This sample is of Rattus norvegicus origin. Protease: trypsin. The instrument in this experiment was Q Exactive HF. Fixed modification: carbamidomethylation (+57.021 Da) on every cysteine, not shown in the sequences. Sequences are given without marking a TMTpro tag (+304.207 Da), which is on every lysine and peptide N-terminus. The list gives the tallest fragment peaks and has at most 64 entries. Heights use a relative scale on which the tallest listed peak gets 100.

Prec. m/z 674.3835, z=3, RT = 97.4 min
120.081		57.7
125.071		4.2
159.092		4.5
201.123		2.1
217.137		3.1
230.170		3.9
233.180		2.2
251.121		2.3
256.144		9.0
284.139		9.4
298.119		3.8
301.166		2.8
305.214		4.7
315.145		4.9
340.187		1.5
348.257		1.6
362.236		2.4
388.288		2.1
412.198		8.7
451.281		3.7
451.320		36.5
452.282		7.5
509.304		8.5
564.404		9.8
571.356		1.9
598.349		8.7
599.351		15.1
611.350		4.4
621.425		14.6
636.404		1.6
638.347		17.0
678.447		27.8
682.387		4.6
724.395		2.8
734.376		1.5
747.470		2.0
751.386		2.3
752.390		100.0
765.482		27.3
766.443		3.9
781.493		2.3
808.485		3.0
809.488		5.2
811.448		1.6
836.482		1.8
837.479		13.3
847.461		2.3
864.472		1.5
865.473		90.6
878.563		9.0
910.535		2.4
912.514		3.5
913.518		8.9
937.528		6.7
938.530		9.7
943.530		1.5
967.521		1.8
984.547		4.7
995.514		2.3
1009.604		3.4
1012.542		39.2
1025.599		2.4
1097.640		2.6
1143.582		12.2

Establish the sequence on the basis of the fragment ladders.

A neutral mass of 2020.129 Da follows from the precursor at m/z 674.3835 with charge 3+.

Reading from the C-terminal end, the y series starts at water plus a proton (19.018):
y1 451.320: +432.302 = K(+304.21)
y2 564.404: +113.084 = L/I
y3 621.425: +57.021 = G
y4 678.447: +57.022 = G
y5 765.482: +87.035 = S
y6 878.563: +113.081 = L/I
y7 1009.604: +131.041 = M
Beyond the last y ion, up to the whole peptide (MH+): 1011.53 = an unassigned stretch

For the b series, read from the N-terminus and start from a proton (1.007):
b1 362.236: +361.229 = G with the terminal +304.21
b2 509.304: +147.068 = F
b3 638.347: +129.043 = E
b4 752.390: +114.043 = N
b5 865.473: +113.083 = L/I
b6 1012.542: +147.069 = F
b7 1143.582: +131.040 = M

The peptide comes out as GFENLFMLSGGLK, calculated mass 2020.131 Da. Note that the steps do not separate L from I.

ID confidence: 99%
Labelled peaks: y1 = 451.320 | y2 = 564.404 | y3 = 621.425 | y4 = 678.447 | y5 = 765.482 | y6 = 878.563 | y7 = 1009.604 | b1 = 362.236 | b2 = 509.304 | b3 = 638.347 | b4 = 752.390 | b5 = 865.473 | b6 = 1012.542 | b7 = 1143.582 | y5-H2O = 747.470 | b4-H2O = 734.376 | b5-H2O = 847.461 | b6-NH3 = 995.514 | a4 = 724.395 | a5 = 837.479 | a6 = 984.547 | internal LS = 201.123 | imm(F) = 120.081 | cleaved tag = 305.214